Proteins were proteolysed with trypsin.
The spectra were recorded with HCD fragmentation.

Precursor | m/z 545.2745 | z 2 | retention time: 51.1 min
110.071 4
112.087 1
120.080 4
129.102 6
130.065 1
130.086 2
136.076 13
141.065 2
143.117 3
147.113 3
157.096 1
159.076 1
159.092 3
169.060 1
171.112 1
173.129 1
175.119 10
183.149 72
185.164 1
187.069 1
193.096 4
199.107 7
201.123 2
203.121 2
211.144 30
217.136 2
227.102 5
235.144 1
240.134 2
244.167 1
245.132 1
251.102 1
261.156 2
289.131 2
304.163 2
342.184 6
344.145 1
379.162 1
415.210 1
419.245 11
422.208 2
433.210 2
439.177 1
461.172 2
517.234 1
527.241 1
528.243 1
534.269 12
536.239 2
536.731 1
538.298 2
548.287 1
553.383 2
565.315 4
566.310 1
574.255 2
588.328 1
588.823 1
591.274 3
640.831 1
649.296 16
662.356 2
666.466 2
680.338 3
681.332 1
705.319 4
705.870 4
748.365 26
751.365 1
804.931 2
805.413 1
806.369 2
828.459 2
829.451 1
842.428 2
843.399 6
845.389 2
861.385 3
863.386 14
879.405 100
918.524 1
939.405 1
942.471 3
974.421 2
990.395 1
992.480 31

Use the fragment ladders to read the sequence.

Converting the precursor at m/z 545.2745 (2+) to neutral mass gives 1088.534 Da.

y series from the C-terminal end, starting value H2O + H+ (19.018):
y1 175.119: +156.101 = R
y3 419.245: +244.126 = a gap consistent with F + P, or L/I + M
y4 534.269: +115.024 = D
y5 649.296: +115.027 = D
y6 748.365: +99.069 = V
y7 879.405: +131.040 = M
y8 992.480: +113.075 = L/I
From the end of the y ladder to the whole peptide (MH+): 97.06 = P

Reading from the N-terminal end, the b series starts at a proton (1.007):
b2 211.144: +210.137 = a gap consistent with L/I + P
b3 342.184: +131.040 = M

These steps get as far as PLMVDD[244.126 Da]R, leaving the gaps open. I and L are not distinguished.

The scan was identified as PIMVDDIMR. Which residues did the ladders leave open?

244.126: IM, 244.125 by calculation
Peptide mass: 1088.536 Da (calculated).

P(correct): 0.99
Peak annotations:
y1+ 175.12
y3+ 419.25
y4+ 534.27
y5+ 649.30
y6+ 748.37
y7+ 879.41
y8+ 992.48
b2+ 211.14
b3+ 342.18
y2-NH3+ 289.13
a2+ 183.15
IM-CO internal 217.14
IM internal 245.13
DDI internal 344.15
MVDD internal 461.17
Imm-R-NH3 112.09